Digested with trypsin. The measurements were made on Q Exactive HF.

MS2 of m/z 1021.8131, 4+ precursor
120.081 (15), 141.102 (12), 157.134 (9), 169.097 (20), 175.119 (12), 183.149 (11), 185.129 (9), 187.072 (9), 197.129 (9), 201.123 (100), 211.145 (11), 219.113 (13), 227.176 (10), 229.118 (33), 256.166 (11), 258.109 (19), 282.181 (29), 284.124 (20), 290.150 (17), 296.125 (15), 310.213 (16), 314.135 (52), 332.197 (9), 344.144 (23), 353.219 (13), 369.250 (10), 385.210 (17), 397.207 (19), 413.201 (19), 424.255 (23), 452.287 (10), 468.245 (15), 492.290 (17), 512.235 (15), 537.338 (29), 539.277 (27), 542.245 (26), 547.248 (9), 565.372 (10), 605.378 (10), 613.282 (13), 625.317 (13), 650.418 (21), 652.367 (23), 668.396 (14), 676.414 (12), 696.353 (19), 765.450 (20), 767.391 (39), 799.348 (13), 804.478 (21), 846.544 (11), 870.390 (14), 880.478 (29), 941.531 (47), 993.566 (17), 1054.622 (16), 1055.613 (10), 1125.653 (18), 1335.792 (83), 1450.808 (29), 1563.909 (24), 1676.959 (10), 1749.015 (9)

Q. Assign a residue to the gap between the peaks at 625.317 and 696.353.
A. The interval measures 71.036 and matches alanine (A), residue mass 71.037.

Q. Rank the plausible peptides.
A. DIDPALAALILTLPTDVEAGEAFAIIDPIAIHQALGFIR
Estimated probability: 0.99

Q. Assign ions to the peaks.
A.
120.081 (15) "Imm-F", 141.102 (12) "int(PA-CO)", 157.134 (9) "int(AL-CO)", 169.097 (20) "int(PA)", 175.119 (12) "y1", 183.149 (11) "int(LP-CO)", 185.129 (9) "int(AL)", 187.072 (9) "int(GE)", 197.129 (9) "none", 201.123 (100) "a2", 211.145 (11) "int(LP)", 219.113 (13) "int(AF)", 227.176 (10) "int(LI)", 229.118 (33) "b2", 256.166 (11) "int(ALA)", 258.109 (19) "int(EAG)", 282.181 (29) "int(PAL)", 284.124 (20) "int(DPA)", 290.150 (17) "int(AFA)", 296.125 (15) "int(PTD-H2O)", 310.213 (16) "none", 314.135 (52) "int(PTD)", 332.197 (9) "int(FAI)", 344.144 (23) "b3", 353.219 (13) "int(PALA)", 369.250 (10) "int(LAAL)", 385.210 (17) "none", 397.207 (19) "int(IDPA)", 413.201 (19) "int(PTDV)", 424.255 (23) "int(PALAA)", 452.287 (10) "none", 468.245 (15) "none", 492.290 (17) "y4", 512.235 (15) "b5", 537.338 (29) "int(PALAAL)", 539.277 (27) "none", 542.245 (26) "int(PTDVE)", 547.248 (9) "none", 565.372 (10) "none", 605.378 (10) "y5", 613.282 (13) "int(PTDVEA)", 625.317 (13) "b6", 650.418 (21) "none", 652.367 (23) "none", 668.396 (14) "y12^2", 676.414 (12) "y6", 696.353 (19) "b7", 765.450 (20) "none", 767.391 (39) "b8", 799.348 (13) "none", 804.478 (21) "y7", 846.544 (11) "none", 870.390 (14) "none", 880.478 (29) "b9", 941.531 (47) "y8", 993.566 (17) "b10", 1054.622 (16) "y9", 1055.613 (10) "none", 1125.653 (18) "y10", 1335.792 (83) "y12", 1450.808 (29) "y13", 1563.909 (24) "y14", 1676.959 (10) "y15", 1749.015 (9) "none"

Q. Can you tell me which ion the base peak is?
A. m/z 201.123 is identified as a2, representing the first 2 residues (DI), charge 1+, minus CO.

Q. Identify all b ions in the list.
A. b2, b3, b5, b6, b7, b8, b9 and b10.

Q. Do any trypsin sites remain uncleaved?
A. There are none.